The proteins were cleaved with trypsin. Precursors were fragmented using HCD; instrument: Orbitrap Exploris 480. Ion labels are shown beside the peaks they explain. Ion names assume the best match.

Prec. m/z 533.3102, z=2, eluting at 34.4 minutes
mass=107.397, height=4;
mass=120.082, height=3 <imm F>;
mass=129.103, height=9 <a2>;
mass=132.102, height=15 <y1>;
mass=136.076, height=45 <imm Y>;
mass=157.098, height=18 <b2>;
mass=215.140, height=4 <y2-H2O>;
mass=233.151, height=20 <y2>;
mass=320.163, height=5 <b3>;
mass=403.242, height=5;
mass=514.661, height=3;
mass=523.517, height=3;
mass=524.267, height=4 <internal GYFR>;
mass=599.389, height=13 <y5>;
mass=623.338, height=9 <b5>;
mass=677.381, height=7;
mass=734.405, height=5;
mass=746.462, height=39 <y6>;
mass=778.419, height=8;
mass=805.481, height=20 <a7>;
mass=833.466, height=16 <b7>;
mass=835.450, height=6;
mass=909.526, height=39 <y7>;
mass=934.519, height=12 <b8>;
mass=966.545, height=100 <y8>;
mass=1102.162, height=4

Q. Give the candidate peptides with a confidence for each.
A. VGYFRPITL [99%]

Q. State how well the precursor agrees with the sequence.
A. theoretical_mz=533.3082; error=+3.7 ppm.

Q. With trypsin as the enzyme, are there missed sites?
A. None present.

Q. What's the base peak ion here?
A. m/z 966.545 is due to y8, that is, the last 8 residues (GYFRPITL), charge 1+.